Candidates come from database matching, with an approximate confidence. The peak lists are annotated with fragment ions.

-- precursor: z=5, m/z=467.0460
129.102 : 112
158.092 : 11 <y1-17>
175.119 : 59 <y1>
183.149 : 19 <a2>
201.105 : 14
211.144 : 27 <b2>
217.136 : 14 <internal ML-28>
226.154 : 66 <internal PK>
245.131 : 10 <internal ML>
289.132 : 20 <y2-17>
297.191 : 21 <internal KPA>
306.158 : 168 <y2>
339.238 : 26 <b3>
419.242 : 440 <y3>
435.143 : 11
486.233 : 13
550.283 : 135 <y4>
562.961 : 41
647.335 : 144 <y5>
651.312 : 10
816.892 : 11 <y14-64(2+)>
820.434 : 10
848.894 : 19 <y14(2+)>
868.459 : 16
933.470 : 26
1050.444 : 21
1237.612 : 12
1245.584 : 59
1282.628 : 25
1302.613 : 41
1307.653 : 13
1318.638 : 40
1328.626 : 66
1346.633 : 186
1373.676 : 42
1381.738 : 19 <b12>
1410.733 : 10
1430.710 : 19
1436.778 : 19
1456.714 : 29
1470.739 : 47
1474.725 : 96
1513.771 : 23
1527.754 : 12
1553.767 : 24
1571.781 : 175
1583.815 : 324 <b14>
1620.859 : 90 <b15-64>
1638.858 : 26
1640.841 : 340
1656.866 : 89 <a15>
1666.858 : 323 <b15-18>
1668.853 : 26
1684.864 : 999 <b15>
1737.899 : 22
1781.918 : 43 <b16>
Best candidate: LPKPAKPM(ox)SQMRMATPMLMR (low) / LPKPAKPMSQM(ox)RMATPMLMR (very low) / LPKPAKPMSQMRM(ox)ATPMLMR (very low)
The peaks do not settle the modification site.

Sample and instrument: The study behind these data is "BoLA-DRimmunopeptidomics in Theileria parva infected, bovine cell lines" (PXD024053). Species of origin: Bos taurus. Digestion: none; peptides measured without protease treatment.